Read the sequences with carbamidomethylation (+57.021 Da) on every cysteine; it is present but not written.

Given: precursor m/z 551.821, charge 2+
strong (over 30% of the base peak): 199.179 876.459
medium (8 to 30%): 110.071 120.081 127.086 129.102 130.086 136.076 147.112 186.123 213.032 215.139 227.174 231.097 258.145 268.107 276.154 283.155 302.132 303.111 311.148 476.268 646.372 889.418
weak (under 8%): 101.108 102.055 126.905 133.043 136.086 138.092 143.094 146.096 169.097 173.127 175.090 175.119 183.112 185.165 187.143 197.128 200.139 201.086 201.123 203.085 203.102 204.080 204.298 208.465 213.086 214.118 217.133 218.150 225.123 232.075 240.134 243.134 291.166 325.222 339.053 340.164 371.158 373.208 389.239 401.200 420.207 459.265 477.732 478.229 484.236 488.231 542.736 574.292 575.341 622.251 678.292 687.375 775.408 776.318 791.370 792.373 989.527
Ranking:
1) IITEAVSIEK 99%
Intensity explained: 47%
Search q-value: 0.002
From protein: Ribonucleotide-diphosphate reductase subunit (DASC09_062210, A0AAV5QWD0)
Assignments:
199.18  a2
876.46  y8
129.10  y1-H2O
227.17  b2
147.11  y1
476.27  y4
130.09  y1-NH3
302.13  TEA internal
646.37  y6
276.15  y2
258.15  y2-H2O
401.20  TEAV internal
775.41  y7
389.24  y3
102.06  imm. E
575.34  y5
101.11  imm. K

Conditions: Taxonomy: Saccharomycopsis capsularis. Cells scraped from YPD agar; Preomics iST lysis, LysC/trypsin digestion, with or without iST column fractionation; C18 nanoLC (60 or 180 min gradient) on Q Exactive, data-dependent top-12 HCD. Sample details: strain: CBS5638; material: cells; time: 3 days (vegetative growth); medium: YPD agar. The sample was digested using trypsin. For these measurements the instrument was Q Exactive. Processing: isotope clusters collapsed and converted to charge 1; other peaks left as measured.